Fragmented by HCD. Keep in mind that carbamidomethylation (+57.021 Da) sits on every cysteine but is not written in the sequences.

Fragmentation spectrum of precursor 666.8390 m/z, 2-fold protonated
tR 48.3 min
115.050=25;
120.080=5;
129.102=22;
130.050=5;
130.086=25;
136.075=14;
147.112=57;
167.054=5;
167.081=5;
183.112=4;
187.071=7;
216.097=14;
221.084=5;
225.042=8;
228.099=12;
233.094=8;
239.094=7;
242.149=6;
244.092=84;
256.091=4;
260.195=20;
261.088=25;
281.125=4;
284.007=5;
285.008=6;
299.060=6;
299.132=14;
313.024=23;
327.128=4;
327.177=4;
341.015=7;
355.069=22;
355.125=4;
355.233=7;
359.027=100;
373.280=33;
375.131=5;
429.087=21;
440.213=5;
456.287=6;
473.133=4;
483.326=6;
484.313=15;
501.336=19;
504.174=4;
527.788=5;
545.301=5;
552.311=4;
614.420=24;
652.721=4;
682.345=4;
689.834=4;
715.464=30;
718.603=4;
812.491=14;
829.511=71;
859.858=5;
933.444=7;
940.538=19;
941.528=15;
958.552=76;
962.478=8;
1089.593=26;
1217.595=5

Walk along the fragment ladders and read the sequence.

The precursor ion at m/z 666.8390 carries charge 2+, so its neutral mass is 1331.663 Da.

y-ion ladder, read starting at the C-terminus, from H2O plus a proton (19.018):
y1 147.112: +128.094 = K
y2 260.195: +113.083 = L/I
y3 373.280: +113.085 = L/I
y4 501.336: +128.056 = Q
y5 614.420: +113.084 = L/I
y6 715.464: +101.044 = T
y7 829.511: +114.047 = N
y8 958.552: +129.041 = E
y9 1089.593: +131.041 = M
Gap from the last y ion to MH+: 243.08 = a gap that fits D + Q, or E + N (order open)

b ions in order from the N-terminus, measured from a proton (1.007):
b? 115.050: +114.043 = a mass that would fit N, or G + G
b? 244.092: +129.042 = E
b? 375.131: +131.039 = M
b? 504.174: +129.043 = E

From these steps alone: [114.043]EMENTLQLLK. Read L as L or I.

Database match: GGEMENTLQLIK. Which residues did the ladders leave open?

The gap of 114.043 is GG, calculated 114.043.
Calculated mass 1331.676 Da; observed 1331.663 Da.

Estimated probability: 0.90
Fragment ions: 115.050 (b2), 129.102 (y1-H2O), 130.086 (y1-NH3), 147.112 (y1), 187.071 (int(GE)), 216.097 (a3), 233.094 (int(EM-CO)), 242.149 (int(LQ)), 244.092 (b3), 260.195 (y2), 261.088 (int(EM)), 355.233 (int(LQL)), 373.280 (y3), 375.131 (b4), 483.326 (y4-H2O), 484.313 (y4-NH3), 501.336 (y4), 504.174 (b5), 545.301 (y9^2), 614.420 (y5), 715.464 (y6), 812.491 (y7-NH3), 829.511 (y7), 940.538 (y8-H2O), 941.528 (y8-NH3), 958.552 (y8), 1089.593 (y9)